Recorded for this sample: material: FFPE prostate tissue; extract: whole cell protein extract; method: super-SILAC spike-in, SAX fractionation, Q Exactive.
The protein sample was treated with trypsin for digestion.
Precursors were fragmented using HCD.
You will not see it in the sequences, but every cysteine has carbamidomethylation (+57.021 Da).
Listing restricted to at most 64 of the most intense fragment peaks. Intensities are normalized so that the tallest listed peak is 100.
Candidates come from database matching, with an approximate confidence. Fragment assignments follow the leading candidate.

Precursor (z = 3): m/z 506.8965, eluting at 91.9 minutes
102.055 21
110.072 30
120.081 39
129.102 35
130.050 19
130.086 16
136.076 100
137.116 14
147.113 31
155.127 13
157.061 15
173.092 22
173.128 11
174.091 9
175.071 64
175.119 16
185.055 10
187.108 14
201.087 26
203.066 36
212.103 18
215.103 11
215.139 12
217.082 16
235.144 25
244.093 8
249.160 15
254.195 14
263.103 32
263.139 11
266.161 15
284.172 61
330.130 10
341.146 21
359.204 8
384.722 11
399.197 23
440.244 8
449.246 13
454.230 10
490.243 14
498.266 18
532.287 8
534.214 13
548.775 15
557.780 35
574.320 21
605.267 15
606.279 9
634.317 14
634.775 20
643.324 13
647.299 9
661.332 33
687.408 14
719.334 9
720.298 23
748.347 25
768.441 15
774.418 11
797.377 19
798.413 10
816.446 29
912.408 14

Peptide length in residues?
The peptide is 13 residues long.

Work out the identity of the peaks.
| m/z | ion |
|---|---|
| 147.113 | y1+ |
| 284.172 | y2+ |
| 399.197 | y3+ |
| 498.266 | y4+ |
| 661.332 | y5+ |
| 774.418 | y6+ |
| 557.780 | y9++ |
| 203.066 | b2+ |
| 129.102 | y1-H2O+ |
| 130.086 | y1-NH3+ |
| 266.161 | y2-H2O+ |
| 548.775 | y9-H2O++ |
| 185.055 | b2-H2O+ |
| 175.071 | a2+ |
| 341.146 | int. PNE |
| 454.230 | int. PNEL |
| 102.055 | E immonium |
| 110.072 | H immonium |
| 136.076 | Y immonium |

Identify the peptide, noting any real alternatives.
DSSDPNELYVN(deam)HK
Estimated probability: 99%

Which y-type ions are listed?
y1, y2, y3, y4, y5, y6 and y9.

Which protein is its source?
DNA-directed RNA polymerases I and III subunit RPAC1 (POLR1C, O15160), residues 155 to 167.

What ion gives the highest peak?
m/z 136.076 corresponds to Y immonium, i.e. the immonium ion of tyrosine.

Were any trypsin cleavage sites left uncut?
No missed sites.